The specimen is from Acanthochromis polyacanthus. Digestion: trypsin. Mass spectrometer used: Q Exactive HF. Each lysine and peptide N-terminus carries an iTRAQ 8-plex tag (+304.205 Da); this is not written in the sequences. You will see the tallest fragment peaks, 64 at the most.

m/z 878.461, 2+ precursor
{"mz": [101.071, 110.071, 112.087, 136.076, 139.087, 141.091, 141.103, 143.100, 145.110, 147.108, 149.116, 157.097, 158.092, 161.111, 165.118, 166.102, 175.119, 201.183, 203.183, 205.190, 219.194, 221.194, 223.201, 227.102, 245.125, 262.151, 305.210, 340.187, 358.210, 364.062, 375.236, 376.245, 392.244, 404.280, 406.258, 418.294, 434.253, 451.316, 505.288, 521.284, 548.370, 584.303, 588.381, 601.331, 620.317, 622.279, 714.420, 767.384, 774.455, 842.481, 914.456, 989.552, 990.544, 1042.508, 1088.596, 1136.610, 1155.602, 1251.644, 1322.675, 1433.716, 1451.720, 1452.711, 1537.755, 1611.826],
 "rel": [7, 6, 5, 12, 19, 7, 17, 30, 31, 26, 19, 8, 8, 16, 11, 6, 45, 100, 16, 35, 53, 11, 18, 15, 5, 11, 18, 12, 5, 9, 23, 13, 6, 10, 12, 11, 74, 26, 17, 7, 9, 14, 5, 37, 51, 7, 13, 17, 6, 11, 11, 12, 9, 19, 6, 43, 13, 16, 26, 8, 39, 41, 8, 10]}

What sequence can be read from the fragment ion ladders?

The 2+ precursor at m/z 878.461 corresponds to a neutral mass of 1754.907 Da.

y ladder as read from the C-terminus, with water plus a proton (19.018) as the base:
y1 175.119: +156.101 = R
y2 262.151: +87.032 = S
y3 375.236: +113.085 = L/I
y5 601.331: +226.095 = maybe E + P; order not shown
y6 714.420: +113.089 = L/I
y7 842.481: +128.061 = Q
y8 989.552: +147.071 = F
y9 1136.610: +147.058 = F
y10 1251.644: +115.034 = D
y11 1322.675: +71.031 = A
Whole peptide (MH+) minus the last y ion: 433.24 = E with the terminal +304.21

Beginning at a proton (1.007), read the b ions from the N-terminus:
b1 434.253: +433.246 = E with the terminal +304.21
b2 505.288: +71.035 = A
b3 620.317: +115.029 = D
b4 767.384: +147.067 = F
b5 914.456: +147.072 = F
b6 1042.508: +128.052 = Q
b7 1155.602: +113.094 = L/I

From these steps alone: EADFFQL[gap 226.095]LSR. L stands for leucine or isoleucine, which have the same mass.

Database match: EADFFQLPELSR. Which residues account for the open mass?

226.095 = PE (calculated 226.095)
Calculated mass 1754.915 Da; observed 1754.907 Da.

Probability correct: 99%
Peak identities:
175.12	y1
262.15	y2
375.24	y3
601.33	y5
714.42	y6
842.48	y7
989.55	y8
1136.61	y9
1251.64	y10
1322.68	y11
434.25	b1
505.29	b2
620.32	b3
767.38	b4
914.46	b5
1042.51	b6
1155.60	b7
158.09	y1-NH3
245.13	y2-NH3
358.21	y3-NH3
584.30	y5-NH3
406.26	a1
340.19	int(LPE)
101.07	imm Q
112.09	imm R-NH3